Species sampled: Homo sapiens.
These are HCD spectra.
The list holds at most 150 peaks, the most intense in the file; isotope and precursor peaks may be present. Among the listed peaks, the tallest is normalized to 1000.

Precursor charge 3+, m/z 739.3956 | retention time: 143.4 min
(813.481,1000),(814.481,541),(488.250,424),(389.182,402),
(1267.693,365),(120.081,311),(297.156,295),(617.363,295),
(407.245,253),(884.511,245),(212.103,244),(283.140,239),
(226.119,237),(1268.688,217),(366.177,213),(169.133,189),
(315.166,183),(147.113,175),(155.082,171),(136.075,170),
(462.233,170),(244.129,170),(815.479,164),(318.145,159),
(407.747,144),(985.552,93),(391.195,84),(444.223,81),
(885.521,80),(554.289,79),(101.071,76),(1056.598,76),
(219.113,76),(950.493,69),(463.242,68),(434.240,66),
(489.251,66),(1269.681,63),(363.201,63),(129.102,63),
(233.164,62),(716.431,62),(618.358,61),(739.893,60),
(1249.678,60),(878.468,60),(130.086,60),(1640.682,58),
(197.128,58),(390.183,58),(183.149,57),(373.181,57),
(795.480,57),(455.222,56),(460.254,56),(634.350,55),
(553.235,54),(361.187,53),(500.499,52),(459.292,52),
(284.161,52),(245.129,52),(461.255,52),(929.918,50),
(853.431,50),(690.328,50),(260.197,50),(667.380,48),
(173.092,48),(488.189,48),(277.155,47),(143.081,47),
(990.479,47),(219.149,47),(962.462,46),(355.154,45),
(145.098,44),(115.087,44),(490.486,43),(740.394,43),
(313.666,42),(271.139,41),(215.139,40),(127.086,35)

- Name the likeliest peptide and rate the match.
  AATAFPGYAVPNATAPVSAAQLK
Certainty: 99%
Other possibilities: none

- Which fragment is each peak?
  y8 = 813.481, y8 isotope = 814.481, int PGYAV = 488.250, int PGYA = 389.182, y13 = 1267.693, F immonium = 120.081, b4-H2O = 297.156, y6 = 617.363, y8²⁺ = 407.245, y9 = 884.511, int PN = 212.103, int PNA = 283.140, b3-H2O = 226.119, y13 isotope = 1268.688, int VP-CO = 169.133, b4 = 315.166, y1 = 147.113, int PG = 155.082, Y immonium = 136.075, b5 = 462.233, b3 = 244.129, y8 2nd isotope = 815.479, int PGY = 318.145, y8²⁺ isotope = 407.747, y10 = 985.552, int ATAF = 391.195, b5-H2O = 444.223, y9 isotope = 885.521, int PVSAAQ = 554.289, Q immonium = 101.071, y11 = 1056.598, int AF = 219.113, a5 = 434.240, int PGYAV isotope = 489.251, y13 2nd isotope = 1269.681, y1-H2O = 129.102, y7 = 716.431, y13-H2O = 1249.678, y1-NH3 = 130.086, int VP = 197.128, int PGYA isotope = 390.183, y8-H2O = 795.480, int PNATA = 455.222, y13²⁺ = 634.350, y4 = 459.292, int PVS = 284.161, int FP = 245.129, y2 = 260.197, int AT = 173.092, b2 = 143.081, int AT-CO = 145.098, a2 = 115.087, int AAQ = 271.139, int PG-CO = 127.086

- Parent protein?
  APOBEC1 complementation factor (A1CF, Q9NQ94), residues 539 to 561.

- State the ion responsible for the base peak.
  m/z 813.481 is assigned as y8, that is, the last 8 residues (PVSAAQLK), charge 1+.

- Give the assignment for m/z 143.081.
  What appears at m/z 143.081 is b2, namely the first 2 residues (AA), charge 1+.